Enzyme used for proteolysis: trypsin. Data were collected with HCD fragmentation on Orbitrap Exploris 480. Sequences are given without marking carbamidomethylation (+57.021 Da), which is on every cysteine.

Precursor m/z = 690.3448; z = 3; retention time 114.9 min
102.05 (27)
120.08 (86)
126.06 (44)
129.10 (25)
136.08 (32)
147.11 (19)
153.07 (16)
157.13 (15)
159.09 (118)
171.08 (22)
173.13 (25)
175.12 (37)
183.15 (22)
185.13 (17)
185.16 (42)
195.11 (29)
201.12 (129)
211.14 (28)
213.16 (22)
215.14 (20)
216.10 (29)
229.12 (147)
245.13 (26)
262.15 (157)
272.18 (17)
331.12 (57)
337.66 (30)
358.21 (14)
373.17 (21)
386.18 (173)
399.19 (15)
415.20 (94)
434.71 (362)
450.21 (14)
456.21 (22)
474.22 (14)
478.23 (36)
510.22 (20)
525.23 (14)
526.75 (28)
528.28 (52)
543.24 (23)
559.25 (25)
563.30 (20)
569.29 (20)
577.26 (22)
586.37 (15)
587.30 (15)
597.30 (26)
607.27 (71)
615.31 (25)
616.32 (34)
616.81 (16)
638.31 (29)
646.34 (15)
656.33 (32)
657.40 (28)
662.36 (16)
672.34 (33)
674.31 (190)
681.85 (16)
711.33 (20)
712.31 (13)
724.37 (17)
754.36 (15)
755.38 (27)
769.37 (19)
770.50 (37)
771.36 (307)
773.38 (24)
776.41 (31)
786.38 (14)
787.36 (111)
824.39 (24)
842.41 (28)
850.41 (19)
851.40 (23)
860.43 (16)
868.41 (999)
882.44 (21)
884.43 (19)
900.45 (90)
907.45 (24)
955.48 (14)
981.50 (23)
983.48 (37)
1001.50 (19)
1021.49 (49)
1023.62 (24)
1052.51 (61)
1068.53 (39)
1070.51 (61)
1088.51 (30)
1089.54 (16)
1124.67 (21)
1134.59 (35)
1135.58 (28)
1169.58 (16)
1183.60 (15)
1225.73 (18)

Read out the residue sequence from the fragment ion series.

The precursor has m/z 690.3448 and charge 3+, which gives a neutral mass of 2068.013 Da.

y ladder, read from the C-terminal end, beginning with water plus a proton (19.018):
y1 175.12: +156.10 = R
y2 262.15: +87.03 = S
y(n) 577.26: +315.11 = a gap that fits E + W (order open)
y(n) 674.31: +97.05 = P
y(n) 771.36: +97.05 = P
y(n) 868.41: +97.05 = P
y(n) 981.50: +113.09 = L/I
y(n) 1068.53: +87.03 = S
y(n) 1169.58: +101.05 = T
Mass difference, last y ion to MH+: 899.44 = residues not identified by this step

With a proton (1.007) as the starting point, the b ladder from the N-terminus reads:
b2 229.12: +228.11 = a gap that fits D + L/I, or E + V, or M + P (order open)
b3 415.20: +186.08 = W
b4 528.28: +113.08 = L/I
b5 615.31: +87.03 = S
b6 672.34: +57.03 = G
b7 787.36: +115.02 = D
b8 900.45: +113.09 = L/I
b9 1001.50: +101.05 = T

These singly charged ions give only part of the sequence: [228.11]WLSGDLTSLPPP[315.11]SR. I and L are not distinguished.

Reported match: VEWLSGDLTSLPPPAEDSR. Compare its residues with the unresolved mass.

228.11 Da is VE, whose residues add up to 228.111.
315.11 Da is AED, whose residues add up to 315.107.
Its calculated mass is 2068.011 Da, and the precursor gives 2068.013.

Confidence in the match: almost certain, 99%
Matched peaks:
mz,ion
175.12,y1
262.15,y2
577.26,y5
674.31,y6
337.66,y6^2
771.36,y7
386.18,y7^2
868.41,y8
434.71,y8^2
981.50,y9
1068.53,y10
1169.58,y11
229.12,b2
415.20,b3
528.28,b4
615.31,b5
672.34,b6
787.36,b7
900.45,b8
1001.50,b9
559.25,y5-18
597.30,b5-18
882.44,b8-18
983.48,b9-18
1070.51,b10-18
1183.60,b11-18
201.12,a2
183.15,internal LP-28
195.11,internal PP
211.14,internal LP
215.14,internal LT
373.17,internal LSGD
510.22,internal PPAED
607.27,internal PPPAED
102.05,imm(E)
159.09,imm(W)